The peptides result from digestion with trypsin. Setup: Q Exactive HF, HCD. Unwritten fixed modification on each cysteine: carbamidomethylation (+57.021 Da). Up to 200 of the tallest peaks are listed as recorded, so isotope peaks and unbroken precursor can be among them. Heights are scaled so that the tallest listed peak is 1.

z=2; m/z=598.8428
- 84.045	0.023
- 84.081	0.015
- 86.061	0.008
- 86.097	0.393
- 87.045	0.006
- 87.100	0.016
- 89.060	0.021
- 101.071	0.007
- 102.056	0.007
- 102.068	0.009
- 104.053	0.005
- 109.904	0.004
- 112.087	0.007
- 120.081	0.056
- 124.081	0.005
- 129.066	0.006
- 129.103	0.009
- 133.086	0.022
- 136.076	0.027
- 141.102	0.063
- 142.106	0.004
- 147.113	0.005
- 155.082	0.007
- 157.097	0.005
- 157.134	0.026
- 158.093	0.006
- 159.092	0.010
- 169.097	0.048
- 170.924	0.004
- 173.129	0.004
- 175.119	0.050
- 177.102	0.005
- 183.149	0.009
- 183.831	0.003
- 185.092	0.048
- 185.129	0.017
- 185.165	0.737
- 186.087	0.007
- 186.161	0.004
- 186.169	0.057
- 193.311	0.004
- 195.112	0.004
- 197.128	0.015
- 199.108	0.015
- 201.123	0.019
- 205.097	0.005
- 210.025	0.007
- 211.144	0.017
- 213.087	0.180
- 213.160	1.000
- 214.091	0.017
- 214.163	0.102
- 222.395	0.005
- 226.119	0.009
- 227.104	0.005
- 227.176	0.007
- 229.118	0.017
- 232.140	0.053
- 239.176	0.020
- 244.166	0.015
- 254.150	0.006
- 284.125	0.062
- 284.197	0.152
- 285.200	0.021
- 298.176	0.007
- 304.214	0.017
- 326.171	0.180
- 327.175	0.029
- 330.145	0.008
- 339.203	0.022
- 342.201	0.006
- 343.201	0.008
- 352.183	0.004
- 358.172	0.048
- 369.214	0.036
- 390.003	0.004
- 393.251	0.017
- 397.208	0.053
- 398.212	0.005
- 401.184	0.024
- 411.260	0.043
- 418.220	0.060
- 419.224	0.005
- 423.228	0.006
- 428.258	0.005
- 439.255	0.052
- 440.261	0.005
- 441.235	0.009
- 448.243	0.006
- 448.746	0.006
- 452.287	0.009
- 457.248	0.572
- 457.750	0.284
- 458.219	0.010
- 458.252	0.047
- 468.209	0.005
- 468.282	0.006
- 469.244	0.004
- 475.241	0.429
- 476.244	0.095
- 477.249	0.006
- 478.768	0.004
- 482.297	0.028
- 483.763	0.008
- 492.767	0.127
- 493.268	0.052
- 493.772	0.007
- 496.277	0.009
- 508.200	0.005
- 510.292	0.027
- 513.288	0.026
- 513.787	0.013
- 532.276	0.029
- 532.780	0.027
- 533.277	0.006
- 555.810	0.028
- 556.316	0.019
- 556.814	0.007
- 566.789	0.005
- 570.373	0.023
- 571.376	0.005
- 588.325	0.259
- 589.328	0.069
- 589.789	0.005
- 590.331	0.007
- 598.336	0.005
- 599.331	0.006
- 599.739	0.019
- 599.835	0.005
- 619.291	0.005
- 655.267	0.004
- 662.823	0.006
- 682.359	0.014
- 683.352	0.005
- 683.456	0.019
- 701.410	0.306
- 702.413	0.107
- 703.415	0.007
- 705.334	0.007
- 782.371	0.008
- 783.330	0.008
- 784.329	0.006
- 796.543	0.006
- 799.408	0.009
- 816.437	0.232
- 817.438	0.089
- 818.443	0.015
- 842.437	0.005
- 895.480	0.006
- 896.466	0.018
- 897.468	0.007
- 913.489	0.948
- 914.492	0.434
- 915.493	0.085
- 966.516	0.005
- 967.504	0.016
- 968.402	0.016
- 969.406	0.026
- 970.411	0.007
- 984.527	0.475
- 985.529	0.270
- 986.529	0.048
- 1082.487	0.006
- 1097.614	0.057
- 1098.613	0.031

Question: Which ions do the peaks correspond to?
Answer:
* 175.119 = y1
* 232.140 = y2
* 418.220 = y3
* 475.241 = y4
* 588.325 = y5
* 701.410 = y6
* 816.437 = y7
* 913.489 = y8
* 457.248 = y8++
* 984.527 = y9
* 492.767 = y9++
* 1097.614 = y10
* 213.160 = b2
* 284.197 = b3
* 496.277 = b5
* 158.093 = y1-NH3
* 458.219 = y4-NH3
* 799.408 = y7-NH3
* 895.480 = y8-H2O
* 896.466 = y8-NH3
* 448.243 = y8-H2O++
* 966.516 = y9-H2O
* 967.504 = y9-NH3
* 483.763 = y9-H2O++
* 185.165 = a2
* 468.282 = a5
* 141.102 = int(AP-CO)
* 157.134 = int(LA-CO)
* 169.097 = int(AP)
* 185.092 = int(PD-CO)
* 185.129 = int(LA)
* 201.123 = int(DL-CO)
* 213.087 = int(PD)
* 227.176 = int(LL)
* 229.118 = int(DL)
* 284.125 = int(APD)
* 326.171 = int(PDL)
* 342.201 = int(DLL)
* 397.208 = int(LAPD)
* 439.255 = int(PDLL)
* 682.359 = int(PDLLGW)
* 86.097 = imm. L/I
* 112.087 = imm. R-NH3
* 159.092 = imm. W
* 87.100 = imm. L/I M+1
* 142.106 = int(AP-CO) M+1
* 186.169 = a2 M+1
* 214.091 = int(PD) M+1
* 214.163 = b2 M+1
* 285.200 = b3 M+1
* 327.175 = int(PDL) M+1
* 398.212 = int(LAPD) M+1
* 419.224 = y3 M+1
* 440.261 = int(PDLL) M+1
* 448.746 = y8-H2O++ M+1
* 457.750 = y8++ M+1
* 458.252 = y8++ M+2
* 476.244 = y4 M+1
* 477.249 = y4 M+2
* 493.268 = y9++ M+1
* 493.772 = y9++ M+2
* 589.328 = y5 M+1
* 590.331 = y5 M+2
* 702.413 = y6 M+1
* 703.415 = y6 M+2
* 817.438 = y7 M+1
* 818.443 = y7 M+2
* 897.468 = y8-NH3 M+1
* 914.492 = y8 M+1
* 915.493 = y8 M+2
* 985.529 = y9 M+1
* 986.529 = y9 M+2
* 1098.613 = y10 M+1

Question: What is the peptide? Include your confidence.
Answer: VLAPDLLGWGR - 99%

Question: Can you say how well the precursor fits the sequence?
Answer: The m/z calculates to 598.8429, so the error is -0.2 ppm.